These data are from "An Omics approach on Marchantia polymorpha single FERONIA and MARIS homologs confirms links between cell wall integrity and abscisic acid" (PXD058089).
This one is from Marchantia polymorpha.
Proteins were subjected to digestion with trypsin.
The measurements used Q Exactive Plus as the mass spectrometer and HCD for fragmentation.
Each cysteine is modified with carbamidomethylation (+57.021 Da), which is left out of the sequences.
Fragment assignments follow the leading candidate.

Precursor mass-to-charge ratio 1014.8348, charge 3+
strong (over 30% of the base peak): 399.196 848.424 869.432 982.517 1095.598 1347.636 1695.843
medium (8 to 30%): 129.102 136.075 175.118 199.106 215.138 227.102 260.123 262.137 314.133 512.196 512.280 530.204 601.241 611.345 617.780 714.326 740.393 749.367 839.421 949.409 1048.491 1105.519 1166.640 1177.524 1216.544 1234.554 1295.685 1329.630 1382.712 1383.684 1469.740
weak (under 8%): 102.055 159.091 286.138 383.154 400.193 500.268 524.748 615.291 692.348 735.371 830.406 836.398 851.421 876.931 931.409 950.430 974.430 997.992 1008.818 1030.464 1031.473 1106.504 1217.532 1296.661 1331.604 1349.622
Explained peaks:
y2	262.137
y3	399.196
y4	512.280
y5	611.345
y6	740.393
y7	869.432
y8	982.517
y9	1095.598
y10	1166.640
y11	1295.685
y12	1382.712
y13	1469.740
y13++	735.371
y15	1695.843
y15++	848.424
y18++	997.992
b4	500.268
b5	615.291
b8	949.409
b9	1048.491
b9++	524.748
b10	1177.524
b11	1234.554
b11++	617.780
b12	1347.636
b18++	974.430
y1-H2O	129.102
y7-H2O	851.421
y15-H2O++	839.421
b8-H2O	931.409
b9-NH3	1031.473
b11-H2O	1216.544
b11-NH3	1217.532
b12-H2O	1329.630
b13-NH3++	714.326
a1	102.055
a2	215.138
parent-H2O+++	1008.818
internal PE-CO	199.106
internal PE	227.102
internal VEG	286.138
internal PES	314.133
internal PESSE	530.204
internal PESSEA	601.241
immonium Y	136.075
Call: ELKEDGYNVEGLPESSEALIEEVIHDK 99%
PTMs: none; Theoretical neutral mass: 3041.4717 Da; Mass error: +3.6 ppm; Bonds covered: 19 of 26; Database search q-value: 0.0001; Protein: magnesium chelatase (AXG93_2210s1010, A0A176VWT1); Protein positions: 731-757; Precursor neutral mass: 3041.483 Da; Order not fixed by the main ion series: E1-E4, G6-N8, P13-E14, D26-K27